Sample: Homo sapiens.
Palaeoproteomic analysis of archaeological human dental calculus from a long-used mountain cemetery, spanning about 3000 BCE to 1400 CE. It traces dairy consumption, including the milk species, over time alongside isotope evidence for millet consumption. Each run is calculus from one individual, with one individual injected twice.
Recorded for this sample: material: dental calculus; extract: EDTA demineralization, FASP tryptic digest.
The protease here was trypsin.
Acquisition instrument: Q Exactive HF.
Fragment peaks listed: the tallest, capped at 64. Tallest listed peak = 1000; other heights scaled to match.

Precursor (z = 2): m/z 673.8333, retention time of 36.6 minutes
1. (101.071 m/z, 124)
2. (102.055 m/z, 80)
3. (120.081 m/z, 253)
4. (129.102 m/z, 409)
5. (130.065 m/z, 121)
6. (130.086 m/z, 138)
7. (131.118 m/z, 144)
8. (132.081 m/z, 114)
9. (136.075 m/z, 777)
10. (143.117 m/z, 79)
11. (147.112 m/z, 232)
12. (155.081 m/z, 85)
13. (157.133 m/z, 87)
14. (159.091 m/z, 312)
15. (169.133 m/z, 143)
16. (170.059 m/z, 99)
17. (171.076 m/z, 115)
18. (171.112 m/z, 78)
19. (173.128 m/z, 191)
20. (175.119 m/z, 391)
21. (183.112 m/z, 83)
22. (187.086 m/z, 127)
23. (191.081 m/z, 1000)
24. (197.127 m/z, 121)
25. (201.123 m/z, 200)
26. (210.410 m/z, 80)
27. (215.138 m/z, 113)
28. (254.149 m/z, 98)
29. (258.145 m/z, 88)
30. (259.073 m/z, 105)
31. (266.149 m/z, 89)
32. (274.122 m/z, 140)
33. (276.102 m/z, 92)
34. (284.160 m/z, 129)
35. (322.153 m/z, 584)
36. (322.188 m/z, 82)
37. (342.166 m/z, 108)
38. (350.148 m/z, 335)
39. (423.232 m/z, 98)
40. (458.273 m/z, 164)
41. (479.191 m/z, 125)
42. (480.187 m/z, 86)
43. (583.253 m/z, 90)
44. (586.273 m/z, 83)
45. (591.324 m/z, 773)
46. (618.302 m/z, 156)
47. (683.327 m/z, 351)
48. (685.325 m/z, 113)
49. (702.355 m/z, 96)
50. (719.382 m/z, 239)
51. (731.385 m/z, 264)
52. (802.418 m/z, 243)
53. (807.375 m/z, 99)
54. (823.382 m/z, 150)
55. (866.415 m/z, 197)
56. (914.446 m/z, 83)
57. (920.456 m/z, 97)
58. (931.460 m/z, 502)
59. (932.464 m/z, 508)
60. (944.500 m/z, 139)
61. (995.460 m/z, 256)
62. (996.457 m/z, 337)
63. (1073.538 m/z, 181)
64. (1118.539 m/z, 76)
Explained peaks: y1+ +R 175.119, y4+ +PSV 458.273, y5+ +C[Carbamidomethyl] 618.302, y6+ +L 731.385, y8+ +NV 944.500, y9+ +E 1073.538, b2+ +LC[Carbamidomethyl] 274.122, imm E 102.055
Top hit: LC[Carbamidomethyl]ENVLC[Carbamidomethyl]PSVR
Certainty: highly likely
Modifications: carbamidomethylation on C2 and carbamidomethylation on C7
Monoisotopic mass: 1345.6482 Da
Matched intensity: 12%
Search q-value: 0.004
Organism: Homo sapiens
Probably co-isolated: YWEM[Oxidation]QPATFR/2 at m/z 672.80, with y2+ 322.188, b2+ 350.148, y3+ 423.232, b3+ 479.191, y5+ 591.324, y6+ 719.382, y7+ 866.415, y8+ 995.460